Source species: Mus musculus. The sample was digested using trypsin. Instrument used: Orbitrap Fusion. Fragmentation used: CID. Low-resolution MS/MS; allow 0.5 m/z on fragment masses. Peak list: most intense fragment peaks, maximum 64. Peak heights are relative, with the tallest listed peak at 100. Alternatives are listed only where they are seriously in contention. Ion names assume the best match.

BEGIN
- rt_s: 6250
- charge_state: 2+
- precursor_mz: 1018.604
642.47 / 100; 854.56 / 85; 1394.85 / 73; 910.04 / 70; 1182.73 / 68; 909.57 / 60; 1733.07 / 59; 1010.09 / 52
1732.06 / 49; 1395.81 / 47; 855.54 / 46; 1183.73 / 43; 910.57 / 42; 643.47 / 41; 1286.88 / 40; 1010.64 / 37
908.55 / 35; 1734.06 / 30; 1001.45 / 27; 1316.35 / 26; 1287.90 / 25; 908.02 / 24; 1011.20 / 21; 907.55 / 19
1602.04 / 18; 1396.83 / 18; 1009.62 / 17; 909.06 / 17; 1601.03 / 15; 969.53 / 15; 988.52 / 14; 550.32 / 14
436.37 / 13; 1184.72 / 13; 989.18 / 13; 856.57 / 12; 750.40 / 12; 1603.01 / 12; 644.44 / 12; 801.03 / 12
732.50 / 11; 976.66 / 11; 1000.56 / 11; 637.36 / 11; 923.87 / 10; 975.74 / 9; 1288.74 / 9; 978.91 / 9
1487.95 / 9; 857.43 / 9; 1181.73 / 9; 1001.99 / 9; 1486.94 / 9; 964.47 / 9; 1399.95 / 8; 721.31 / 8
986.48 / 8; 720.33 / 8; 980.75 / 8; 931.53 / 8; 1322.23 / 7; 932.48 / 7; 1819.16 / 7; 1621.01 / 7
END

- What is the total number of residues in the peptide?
  Length: 12 residues.

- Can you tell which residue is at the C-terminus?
  Arginine, R.

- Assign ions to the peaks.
  642.47 = y5; 854.56 = y7 +PD; 1286.88 = y8 +K[iTRAQ8plex]; 1399.95 = y9 +I; 1486.94 = y10 +S; 1601.03 = y11 +N; 801.03 = y11(2+); 436.37 = b1 +[iTRAQ8plex]-M; 550.32 = b2 +N; 637.36 = b3 +S; 750.40 = b4 +I; 1182.73 = b5 +K[iTRAQ8plex]; 1394.85 = b7 +PD; 1621.01 = b9 +LI; 931.53 = b11(2+) +QL; 732.50 = b4-H2O; 1732.06 = b10-NH3; 1010.09 = precursor-H2O(2+); 643.47 = y5 isotope; 855.54 = y7 isotope; 1183.73 = b5 isotope; 1287.90 = y8 isotope; 1395.81 = b7 isotope; 1487.95 = y10 isotope; 1602.04 = y11 isotope; 1733.07 = b10-NH3 isotope

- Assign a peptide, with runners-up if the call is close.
  [iTRAQ8plex]-MNSIK[iTRAQ8plex]PDLIQLR
P(correct): 0.99